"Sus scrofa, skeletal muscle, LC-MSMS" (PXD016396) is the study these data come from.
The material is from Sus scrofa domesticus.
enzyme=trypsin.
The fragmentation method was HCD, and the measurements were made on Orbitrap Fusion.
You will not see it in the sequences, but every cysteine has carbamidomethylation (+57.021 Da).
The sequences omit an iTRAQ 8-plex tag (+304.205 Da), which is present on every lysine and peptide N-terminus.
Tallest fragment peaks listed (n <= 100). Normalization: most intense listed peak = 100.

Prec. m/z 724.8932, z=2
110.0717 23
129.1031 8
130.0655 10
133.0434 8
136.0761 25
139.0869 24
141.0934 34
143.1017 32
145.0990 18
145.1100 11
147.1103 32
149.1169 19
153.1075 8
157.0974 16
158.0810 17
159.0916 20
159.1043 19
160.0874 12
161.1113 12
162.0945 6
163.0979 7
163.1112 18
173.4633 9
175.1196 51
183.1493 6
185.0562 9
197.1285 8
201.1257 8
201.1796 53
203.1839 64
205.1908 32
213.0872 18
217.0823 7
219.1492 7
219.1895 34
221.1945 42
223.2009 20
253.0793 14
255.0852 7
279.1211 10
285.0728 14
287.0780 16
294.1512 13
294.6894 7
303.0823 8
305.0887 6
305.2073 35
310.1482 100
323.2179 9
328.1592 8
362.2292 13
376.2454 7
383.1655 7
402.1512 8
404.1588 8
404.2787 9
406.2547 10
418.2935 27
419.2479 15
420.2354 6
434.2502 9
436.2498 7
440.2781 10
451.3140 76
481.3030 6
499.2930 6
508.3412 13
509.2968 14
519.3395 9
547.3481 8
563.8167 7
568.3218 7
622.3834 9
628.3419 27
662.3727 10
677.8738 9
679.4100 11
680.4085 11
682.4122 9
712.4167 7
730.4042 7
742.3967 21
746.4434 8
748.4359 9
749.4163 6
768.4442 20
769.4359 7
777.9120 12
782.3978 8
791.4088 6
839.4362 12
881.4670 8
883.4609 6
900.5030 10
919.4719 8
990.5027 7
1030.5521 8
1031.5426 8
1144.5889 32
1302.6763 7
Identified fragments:
175.1196 y1
419.2479 b1
568.3218 y4
768.4442 y6
782.3978 b4
881.4670 b5
883.4609 y7
1030.5521 y8
Best hit: NFDTVFFVR (likely)